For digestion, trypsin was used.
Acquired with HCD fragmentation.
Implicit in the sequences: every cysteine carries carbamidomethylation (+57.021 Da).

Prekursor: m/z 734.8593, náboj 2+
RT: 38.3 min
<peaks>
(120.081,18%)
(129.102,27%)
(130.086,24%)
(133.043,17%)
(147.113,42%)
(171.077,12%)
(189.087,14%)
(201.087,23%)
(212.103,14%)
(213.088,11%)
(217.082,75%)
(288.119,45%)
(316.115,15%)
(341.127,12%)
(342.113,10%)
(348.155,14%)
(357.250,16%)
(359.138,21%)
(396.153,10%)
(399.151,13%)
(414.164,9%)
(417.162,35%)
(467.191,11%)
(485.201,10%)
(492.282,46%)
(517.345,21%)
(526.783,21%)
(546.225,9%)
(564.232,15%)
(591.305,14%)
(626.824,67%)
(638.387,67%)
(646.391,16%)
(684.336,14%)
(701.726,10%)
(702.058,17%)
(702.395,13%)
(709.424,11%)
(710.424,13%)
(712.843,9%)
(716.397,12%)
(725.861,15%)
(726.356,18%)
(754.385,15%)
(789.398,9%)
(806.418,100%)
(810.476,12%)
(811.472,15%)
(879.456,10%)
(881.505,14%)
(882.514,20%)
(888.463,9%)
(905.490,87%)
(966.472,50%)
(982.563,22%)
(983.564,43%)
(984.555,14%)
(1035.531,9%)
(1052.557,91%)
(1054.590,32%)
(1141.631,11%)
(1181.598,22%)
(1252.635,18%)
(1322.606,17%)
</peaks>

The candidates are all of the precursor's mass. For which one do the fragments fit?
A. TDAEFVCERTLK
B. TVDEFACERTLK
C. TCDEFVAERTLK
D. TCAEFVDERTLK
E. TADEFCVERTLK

A, peptide TDAEFVCERTLK. Tally of matched b and y ions: 17 for A, 6 for B, 5 for C, 5 for D and 13 for E.

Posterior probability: 99%
Identified fragments: y6 = 806.418; y8 = 1052.557; y7 = 905.490; b2 = 217.082; y10²⁺ = 626.824; b3 = 288.119; y1 = 147.113; b4 = 417.162; y1-H2O = 129.102; y1-NH3 = 130.086; internal-AE = 201.087; y9 = 1181.598; y4 = 517.345; y8²⁺ = 526.783; y10 = 1252.635; Imm-F = 120.081; b11 = 1322.606; Imm-C(cam) = 133.043; y5 = 646.391; p-H2O²⁺ = 725.861; b5 = 564.232; internal-DAE = 316.115; y9²⁺ = 591.305; a2 = 189.087; y11²⁺ = 684.336; internal-AEF = 348.155; b4-H2O = 399.151; y6-NH3 = 789.398; y7-NH3 = 888.463; b5-H2O = 546.225; y8-NH3 = 1035.531
Apparently also in the isolation window: DPNSATATAPPSPLK, 2+, precursor 733.88. Ions: b2 = 213.088; y3 = 357.250; b4 = 414.164; b5 = 485.201; y6 = 638.387; y7 = 709.424; y8 = 810.476; y9 = 881.505; y10 = 982.563